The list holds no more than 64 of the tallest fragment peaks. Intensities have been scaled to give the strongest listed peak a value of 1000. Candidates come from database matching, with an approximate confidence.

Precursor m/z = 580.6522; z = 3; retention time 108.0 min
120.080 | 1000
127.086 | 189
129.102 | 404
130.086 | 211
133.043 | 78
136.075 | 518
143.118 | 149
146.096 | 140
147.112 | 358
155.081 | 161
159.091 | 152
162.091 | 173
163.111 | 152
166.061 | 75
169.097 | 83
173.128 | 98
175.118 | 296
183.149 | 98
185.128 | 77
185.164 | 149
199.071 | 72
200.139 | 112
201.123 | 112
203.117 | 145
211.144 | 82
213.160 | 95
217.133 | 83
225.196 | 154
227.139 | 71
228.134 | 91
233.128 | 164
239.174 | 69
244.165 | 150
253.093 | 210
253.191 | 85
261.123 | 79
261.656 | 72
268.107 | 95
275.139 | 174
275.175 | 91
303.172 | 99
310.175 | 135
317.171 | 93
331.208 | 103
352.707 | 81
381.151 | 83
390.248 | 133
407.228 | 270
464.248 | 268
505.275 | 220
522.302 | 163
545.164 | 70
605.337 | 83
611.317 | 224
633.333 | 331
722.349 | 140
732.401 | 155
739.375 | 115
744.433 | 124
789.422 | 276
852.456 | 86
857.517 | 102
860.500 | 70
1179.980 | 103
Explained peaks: 120.08 (F immonium), 127.09 (GP-CO internal), 129.10 (y1-H2O), 130.09 (y1-NH3), 136.08 (Y immonium), 147.11 (y1), 155.08 (GP internal), 185.16 (VI-CO internal), 200.14 (QV-CO internal), 213.16 (VI internal), 225.20 (a2), 228.13 (QV internal), 233.13 (PY-CO internal), 253.09 (HD internal), 253.19 (b2), 261.12 (PY internal), 310.18 (y2), 317.17 (b5^2+), 381.15 (HDQ internal), 390.25 (b3), 407.23 (y3), 464.25 (y4), 505.28 (b4), 605.34 (a5), 611.32 (y5), 633.33 (b5), 722.35 (y6-NH3), 732.40 (b6), 739.38 (y6), 789.42 (b7), 852.46 (y7)
Peptide call: [Delta:H(2)C(2)]-LLHDQVGVIQFGPYK, 90%
Modified residues: an acetaldehyde adduct on the N-terminus | Error: -3.4 ppm | From protein: Coatomer subunit alpha (COPA, P53621) | Order not shown by the fragments: L1-L2

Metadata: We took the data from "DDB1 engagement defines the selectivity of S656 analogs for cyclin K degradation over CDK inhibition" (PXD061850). Biological source: Homo sapiens. Conditions of this sample: strain: OCI-AML5; material: cells. Enzymatic digestion was performed using trypsin. Instrument and fragmentation method: Q Exactive HF, HCD.